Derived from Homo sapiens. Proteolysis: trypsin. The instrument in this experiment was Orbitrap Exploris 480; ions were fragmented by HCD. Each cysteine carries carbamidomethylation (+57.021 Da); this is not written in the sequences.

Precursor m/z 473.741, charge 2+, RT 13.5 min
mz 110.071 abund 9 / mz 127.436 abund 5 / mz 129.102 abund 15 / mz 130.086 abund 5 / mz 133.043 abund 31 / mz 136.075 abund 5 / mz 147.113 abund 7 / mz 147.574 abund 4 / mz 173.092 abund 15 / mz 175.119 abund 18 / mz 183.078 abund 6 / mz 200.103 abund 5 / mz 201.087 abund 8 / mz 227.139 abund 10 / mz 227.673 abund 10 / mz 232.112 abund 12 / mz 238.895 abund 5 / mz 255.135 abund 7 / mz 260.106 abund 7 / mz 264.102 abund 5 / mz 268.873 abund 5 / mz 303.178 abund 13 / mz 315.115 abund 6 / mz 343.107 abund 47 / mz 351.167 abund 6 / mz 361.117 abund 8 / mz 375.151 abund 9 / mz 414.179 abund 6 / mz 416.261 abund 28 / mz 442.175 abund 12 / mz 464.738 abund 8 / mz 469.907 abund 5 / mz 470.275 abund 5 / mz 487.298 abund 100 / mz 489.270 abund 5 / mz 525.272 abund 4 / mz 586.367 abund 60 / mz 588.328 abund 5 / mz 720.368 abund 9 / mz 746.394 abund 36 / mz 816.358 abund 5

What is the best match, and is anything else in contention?
EACVALQR
Match confidence: 99%

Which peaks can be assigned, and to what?
133.043 (imm. C(cam)) | 173.092 (a2) | 175.119 (y1) | 183.078 (b2-H2O) | 201.087 (b2) | 232.112 (internal CV-CO) | 260.106 (internal CV) | 303.178 (y2) | 343.107 (b3-H2O) | 361.117 (b3) | 416.261 (y3) | 442.175 (b4-H2O) | 464.738 (precursor-H2O^2) | 470.275 (y4-NH3) | 487.298 (y4) | 586.367 (y5) | 746.394 (y6)